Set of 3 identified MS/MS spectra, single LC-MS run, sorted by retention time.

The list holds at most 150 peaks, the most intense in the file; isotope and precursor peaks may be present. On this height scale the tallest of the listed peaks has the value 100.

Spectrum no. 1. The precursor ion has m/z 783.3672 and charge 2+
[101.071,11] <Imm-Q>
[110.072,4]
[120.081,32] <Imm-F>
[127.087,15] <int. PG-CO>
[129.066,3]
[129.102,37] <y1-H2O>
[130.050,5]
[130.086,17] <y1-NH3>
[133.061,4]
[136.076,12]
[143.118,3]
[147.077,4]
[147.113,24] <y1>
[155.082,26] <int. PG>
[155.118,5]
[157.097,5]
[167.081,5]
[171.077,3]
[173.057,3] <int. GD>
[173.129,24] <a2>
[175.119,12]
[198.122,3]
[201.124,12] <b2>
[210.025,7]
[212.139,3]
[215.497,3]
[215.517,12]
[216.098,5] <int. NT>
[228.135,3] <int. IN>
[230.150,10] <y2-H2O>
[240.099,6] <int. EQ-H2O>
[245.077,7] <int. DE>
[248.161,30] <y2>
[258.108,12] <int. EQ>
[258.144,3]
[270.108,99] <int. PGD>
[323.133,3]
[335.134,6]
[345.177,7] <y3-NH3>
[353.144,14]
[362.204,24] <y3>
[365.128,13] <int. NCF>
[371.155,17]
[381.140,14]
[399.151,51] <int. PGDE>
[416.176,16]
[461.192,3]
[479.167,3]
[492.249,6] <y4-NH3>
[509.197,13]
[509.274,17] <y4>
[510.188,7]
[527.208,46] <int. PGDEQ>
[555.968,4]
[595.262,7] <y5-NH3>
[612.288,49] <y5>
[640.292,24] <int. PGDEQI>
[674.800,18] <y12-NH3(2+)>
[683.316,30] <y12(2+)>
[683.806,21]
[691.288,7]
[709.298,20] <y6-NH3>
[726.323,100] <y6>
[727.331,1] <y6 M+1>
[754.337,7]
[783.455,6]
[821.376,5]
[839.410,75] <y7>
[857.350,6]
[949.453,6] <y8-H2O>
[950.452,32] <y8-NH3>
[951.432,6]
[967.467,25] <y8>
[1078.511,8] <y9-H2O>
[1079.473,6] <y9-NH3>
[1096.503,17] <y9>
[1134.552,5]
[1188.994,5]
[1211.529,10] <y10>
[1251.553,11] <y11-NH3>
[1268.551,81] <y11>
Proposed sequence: LSPGDEQINCFNTK
P(correct): 0.90

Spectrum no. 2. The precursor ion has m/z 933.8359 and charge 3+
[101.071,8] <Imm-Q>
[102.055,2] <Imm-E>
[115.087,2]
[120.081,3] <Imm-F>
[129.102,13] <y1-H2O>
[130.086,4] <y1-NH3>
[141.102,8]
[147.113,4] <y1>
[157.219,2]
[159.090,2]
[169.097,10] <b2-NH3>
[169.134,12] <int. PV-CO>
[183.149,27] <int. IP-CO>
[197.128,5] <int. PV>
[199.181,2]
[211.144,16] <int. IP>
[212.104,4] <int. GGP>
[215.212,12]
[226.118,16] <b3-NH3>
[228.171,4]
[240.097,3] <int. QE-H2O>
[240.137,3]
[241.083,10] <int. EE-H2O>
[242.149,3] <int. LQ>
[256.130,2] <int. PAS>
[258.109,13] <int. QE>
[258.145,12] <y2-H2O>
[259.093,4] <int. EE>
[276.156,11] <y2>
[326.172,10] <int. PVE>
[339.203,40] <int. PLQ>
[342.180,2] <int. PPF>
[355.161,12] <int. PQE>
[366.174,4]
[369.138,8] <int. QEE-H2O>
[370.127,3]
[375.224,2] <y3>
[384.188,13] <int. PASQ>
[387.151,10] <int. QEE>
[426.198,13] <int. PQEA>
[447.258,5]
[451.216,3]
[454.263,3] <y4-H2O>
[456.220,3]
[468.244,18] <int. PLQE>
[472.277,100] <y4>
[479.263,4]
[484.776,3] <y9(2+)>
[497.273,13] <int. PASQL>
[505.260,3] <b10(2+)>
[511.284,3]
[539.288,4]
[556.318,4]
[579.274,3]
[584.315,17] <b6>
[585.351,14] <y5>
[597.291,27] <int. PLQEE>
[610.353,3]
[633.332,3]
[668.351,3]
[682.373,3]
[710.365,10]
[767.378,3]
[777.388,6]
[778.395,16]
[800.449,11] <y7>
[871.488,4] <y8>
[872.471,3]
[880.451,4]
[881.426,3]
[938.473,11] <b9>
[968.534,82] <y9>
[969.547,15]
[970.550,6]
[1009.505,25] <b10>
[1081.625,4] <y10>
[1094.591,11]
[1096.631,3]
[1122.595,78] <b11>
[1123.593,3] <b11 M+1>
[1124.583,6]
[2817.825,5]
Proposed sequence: KGGPPFPQEAIPLQEELPASQLPVEK
P(correct): 0.99
Modifications: none | Error: +0.2 ppm

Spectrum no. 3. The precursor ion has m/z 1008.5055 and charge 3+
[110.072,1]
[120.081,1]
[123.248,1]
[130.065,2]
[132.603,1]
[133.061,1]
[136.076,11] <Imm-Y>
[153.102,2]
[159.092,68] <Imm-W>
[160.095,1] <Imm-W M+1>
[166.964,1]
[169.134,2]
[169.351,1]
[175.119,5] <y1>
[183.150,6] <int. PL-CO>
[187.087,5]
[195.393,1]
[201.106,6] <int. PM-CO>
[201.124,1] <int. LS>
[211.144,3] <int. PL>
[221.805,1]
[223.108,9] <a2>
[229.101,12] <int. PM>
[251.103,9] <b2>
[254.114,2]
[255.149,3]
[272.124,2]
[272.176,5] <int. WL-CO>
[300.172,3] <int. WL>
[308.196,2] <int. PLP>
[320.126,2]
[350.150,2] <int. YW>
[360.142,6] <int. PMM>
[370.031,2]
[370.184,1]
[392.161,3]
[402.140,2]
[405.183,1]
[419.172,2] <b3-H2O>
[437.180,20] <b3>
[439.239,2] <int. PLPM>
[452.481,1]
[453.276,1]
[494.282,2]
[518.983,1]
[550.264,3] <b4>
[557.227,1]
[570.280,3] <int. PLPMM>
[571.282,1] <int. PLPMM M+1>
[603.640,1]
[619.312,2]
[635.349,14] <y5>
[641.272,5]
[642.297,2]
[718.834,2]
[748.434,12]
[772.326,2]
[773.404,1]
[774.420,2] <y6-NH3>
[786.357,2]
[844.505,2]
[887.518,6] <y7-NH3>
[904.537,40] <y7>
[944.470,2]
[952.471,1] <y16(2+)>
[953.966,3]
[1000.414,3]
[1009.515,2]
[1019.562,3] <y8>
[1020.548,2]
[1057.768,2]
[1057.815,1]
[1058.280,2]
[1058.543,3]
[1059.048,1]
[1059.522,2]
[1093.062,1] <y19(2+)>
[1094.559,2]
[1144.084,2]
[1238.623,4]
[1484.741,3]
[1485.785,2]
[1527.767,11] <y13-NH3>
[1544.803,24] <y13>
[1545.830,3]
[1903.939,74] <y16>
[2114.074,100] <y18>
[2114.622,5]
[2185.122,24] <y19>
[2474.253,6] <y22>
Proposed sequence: SYWLSTTAPLPMMPVAEEDIRPYISR
P(correct): 0.90
Modifications: none | Error: +0.5 ppm

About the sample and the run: Digested with trypsin. Measurements were performed with Q Exactive HF as the instrument.